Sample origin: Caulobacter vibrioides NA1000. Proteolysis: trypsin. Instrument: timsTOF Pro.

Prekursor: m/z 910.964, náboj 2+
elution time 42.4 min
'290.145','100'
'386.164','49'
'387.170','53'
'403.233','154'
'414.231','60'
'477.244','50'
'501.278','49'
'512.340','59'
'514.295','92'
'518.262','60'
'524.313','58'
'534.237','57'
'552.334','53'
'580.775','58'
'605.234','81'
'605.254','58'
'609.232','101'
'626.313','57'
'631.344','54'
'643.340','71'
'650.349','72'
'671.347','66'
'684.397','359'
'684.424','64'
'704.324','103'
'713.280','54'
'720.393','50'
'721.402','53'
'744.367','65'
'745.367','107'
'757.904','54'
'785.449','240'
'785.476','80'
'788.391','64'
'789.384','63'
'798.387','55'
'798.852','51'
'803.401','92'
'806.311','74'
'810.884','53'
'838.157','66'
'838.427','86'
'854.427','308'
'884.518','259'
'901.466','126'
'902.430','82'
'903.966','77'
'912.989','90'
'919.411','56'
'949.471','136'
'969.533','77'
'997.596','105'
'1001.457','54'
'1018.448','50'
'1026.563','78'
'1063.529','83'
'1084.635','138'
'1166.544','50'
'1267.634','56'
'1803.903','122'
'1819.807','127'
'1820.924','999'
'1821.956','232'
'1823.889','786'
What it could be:
1) SGYWDQSLVTPALIDR	very high
Modifications: none
Elemental formula: C82H125N21O26
Neutral mass: 1819.913 Da
What each peak is: 290.15 y2, 403.23 y3, 609.23 b5, 684.40 y6, 785.45 y7, 806.31 b7-H2O, 884.52 y8, 997.60 y9, 1018.45 b9-H2O, 1084.64 y10, 1820.92 precursor